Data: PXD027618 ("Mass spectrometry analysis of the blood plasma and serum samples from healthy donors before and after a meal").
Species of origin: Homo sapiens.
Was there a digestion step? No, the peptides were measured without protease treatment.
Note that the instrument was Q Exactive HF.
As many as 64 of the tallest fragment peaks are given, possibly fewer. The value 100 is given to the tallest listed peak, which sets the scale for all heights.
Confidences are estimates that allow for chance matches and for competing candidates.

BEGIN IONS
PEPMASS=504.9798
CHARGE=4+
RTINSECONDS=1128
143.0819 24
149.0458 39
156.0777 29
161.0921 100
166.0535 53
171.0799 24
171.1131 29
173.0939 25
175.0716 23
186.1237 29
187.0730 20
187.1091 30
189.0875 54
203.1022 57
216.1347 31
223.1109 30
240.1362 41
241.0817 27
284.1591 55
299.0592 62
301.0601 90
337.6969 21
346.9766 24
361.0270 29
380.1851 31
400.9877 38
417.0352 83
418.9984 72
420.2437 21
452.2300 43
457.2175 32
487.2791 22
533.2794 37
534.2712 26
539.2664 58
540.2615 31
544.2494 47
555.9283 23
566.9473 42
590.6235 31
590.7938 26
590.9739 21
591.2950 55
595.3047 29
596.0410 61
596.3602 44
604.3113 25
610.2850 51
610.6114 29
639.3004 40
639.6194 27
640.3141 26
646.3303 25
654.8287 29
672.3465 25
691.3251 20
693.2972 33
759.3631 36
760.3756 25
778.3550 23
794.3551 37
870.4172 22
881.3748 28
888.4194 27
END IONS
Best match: TSYNRGDSTFESKSYKM(+15.99)
ID confidence: near certain, 99%
Organism: Homo sapiens
Neutral mass: 2015.890 Da
Stretches of unproven order: N4-D7, T9-F10, Y15-K16
Annotated peaks: 161.0921 (a2), 166.0535 (y1), 171.0799 (b2-H2O), 189.0875 (b2), 380.1851 (y6++), 457.2175 (y3), 544.2494 (y4), 555.9283 (y14+++), 610.2850 (y15+++), 610.6114 (y15+++ 13C), 639.3004 (y16+++), 672.3465 (y5), 759.3631 (y6), 760.3756 (y6 13C), 794.3551 (b7), 870.4172 (y7-H2O), 881.3748 (b8), 888.4194 (y7)